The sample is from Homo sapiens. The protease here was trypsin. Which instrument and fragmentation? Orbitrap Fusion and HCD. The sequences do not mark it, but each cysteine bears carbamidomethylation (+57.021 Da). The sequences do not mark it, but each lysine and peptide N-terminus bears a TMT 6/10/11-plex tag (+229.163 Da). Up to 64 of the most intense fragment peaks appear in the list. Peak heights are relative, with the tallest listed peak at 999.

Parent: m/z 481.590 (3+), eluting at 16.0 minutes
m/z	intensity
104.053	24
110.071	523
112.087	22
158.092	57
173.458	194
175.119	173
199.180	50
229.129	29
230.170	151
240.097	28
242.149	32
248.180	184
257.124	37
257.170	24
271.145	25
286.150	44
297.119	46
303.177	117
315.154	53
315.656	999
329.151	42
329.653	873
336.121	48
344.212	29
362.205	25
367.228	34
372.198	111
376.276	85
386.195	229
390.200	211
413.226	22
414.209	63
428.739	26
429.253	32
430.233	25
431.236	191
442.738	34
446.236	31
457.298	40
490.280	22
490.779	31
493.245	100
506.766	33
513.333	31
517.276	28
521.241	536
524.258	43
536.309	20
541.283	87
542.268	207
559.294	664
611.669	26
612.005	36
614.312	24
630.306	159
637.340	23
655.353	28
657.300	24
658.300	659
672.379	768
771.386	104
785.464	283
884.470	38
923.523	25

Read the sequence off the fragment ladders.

The precursor at m/z 481.590, charge 3+, has a neutral mass of 1441.748 Da.

y series, C-terminal residue first, counted from water plus a proton (19.018):
y1 175.119: +156.101 = R
y(n) 303.177: +128.058 = a gap that could be Q, or A + G
y(n) 431.236: +128.059 = Q
y(n) 559.294: +128.058 = Q
y(n) 672.379: +113.085 = L/I
y(n) 785.464: +113.085 = L/I
What is left from the last y ion to MH+: 657.29 = an unread stretch

b series, N-terminal residue first, counted from a proton (1.007):
b1 390.200: +389.193 = C(+57.02) with the terminal +229.16
b2 521.241: +131.041 = M
b3 658.300: +137.059 = H
b4 771.386: +113.086 = L/I
b5 884.470: +113.084 = L/I

Together the steps give CMHLLQQ[128.058 Da]R, with each open stretch written as its mass. I and L are not distinguished.

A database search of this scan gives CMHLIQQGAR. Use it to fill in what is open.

GA accounts for the 128.058 gap (calc. 128.059).
The peptide's calculated mass is 1441.749 Da.

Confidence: 99%
Annotation:
* 104.053 = immonium M
* 110.071 = immonium H
* 112.087 = immonium R-NH3
* 158.092 = y1-NH3
* 175.119 = y1
* 229.129 = y2-NH3
* 230.170 = tag ion
* 242.149 = internal IQ
* 257.124 = internal QQ
* 286.150 = y3-NH3
* 303.177 = y3
* 329.653 = b3^2
* 362.205 = a1
* 386.195 = b4^2
* 390.200 = b1
* 413.226 = y4-H2O
* 414.209 = y4-NH3
* 431.236 = y4
* 442.738 = b5^2
* 493.245 = a2
* 506.766 = b6^2
* 521.241 = b2
* 542.268 = y5-NH3
* 559.294 = y5
* 630.306 = a3
* 655.353 = y6-NH3
* 658.300 = b3
* 672.379 = y6
* 771.386 = b4
* 785.464 = y7
* 884.470 = b5